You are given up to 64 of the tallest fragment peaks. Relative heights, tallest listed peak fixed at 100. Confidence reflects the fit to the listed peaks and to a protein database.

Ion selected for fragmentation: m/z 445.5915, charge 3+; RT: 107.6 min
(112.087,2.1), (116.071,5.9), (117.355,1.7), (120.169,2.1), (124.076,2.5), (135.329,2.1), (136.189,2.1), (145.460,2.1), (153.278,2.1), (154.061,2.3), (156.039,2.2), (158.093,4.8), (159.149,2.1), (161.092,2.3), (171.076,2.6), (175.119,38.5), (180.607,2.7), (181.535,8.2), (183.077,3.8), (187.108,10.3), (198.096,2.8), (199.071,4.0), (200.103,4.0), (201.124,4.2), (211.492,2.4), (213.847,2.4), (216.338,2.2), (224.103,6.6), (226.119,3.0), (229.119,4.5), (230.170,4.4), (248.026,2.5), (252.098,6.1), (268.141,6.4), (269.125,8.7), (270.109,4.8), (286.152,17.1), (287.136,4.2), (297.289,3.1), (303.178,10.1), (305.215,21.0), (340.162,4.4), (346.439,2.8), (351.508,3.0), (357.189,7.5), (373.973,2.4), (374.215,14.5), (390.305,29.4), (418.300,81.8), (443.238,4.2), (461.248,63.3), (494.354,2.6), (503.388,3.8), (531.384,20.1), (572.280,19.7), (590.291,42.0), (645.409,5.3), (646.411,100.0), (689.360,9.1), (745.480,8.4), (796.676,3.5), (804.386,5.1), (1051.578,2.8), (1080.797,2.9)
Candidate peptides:
  [TMTpro]-LLDVESAQR (confidence 99%)
Elemental formula: C51[13C]7H100N14[15N]2O19; Theoretical neutral mass: 1333.7526 Da; Error: +0.0 ppm; Matched intensity: 78%; Backbone bonds with an ion: 8 of 8; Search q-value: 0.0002; Organism: Mus musculus; Neutral mass: 1333.753 Da; Residues whose order the peaks leave open: none
Interpreted peaks: {"immonium R-NH3": 112.09, "y1-NH3": 158.09, "y1": 175.12, "int AQ": 200.10, "int LD-CO": 201.12, "int LD": 229.12, "y2-NH3": 286.15, "y5-NH3(2+)": 287.14, "y2": 303.18, "whole tag": 305.22, "y3-NH3": 357.19, "y3": 374.22, "a1": 390.31, "b1": 418.30, "y4-H2O": 443.24, "y4": 461.25, "a2": 503.39, "b2": 531.38, "y5-H2O": 572.28, "y5": 590.29, "b3": 646.41, "y6": 689.36, "b4": 745.48, "y7": 804.39}

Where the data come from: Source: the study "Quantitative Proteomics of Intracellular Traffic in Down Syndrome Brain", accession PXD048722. The origin of the sample is Mus musculus. Sample conditions: strain: Ts65Dn x B6C3F1 offspring; material: cerebral cortex synaptic fraction; extract: Triton-insoluble synaptic fraction. Digestion protease: trypsin. Tandem mass spectra were obtained on Orbitrap Fusion.